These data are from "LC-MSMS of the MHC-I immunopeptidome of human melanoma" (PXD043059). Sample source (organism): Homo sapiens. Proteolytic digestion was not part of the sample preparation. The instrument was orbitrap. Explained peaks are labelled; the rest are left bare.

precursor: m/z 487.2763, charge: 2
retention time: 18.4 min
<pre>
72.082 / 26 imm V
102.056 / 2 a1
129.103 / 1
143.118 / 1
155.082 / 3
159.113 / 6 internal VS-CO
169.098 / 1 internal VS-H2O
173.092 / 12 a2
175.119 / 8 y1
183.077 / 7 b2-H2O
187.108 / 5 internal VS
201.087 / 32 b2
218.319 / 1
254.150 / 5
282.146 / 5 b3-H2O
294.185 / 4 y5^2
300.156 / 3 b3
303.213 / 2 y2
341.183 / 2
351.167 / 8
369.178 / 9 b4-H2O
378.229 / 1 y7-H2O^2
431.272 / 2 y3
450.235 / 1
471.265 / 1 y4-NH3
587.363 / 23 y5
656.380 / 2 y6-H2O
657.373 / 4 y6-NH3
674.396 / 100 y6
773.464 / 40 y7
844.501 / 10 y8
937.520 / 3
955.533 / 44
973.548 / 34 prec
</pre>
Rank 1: EAVSVGQKR, 0.99
Formula: C40H72N14O14
Monoisotopic mass: 972.5352 Da
Intensity explained: 83%
Species: Homo sapiens
Residues the ladder does not order: V5-G6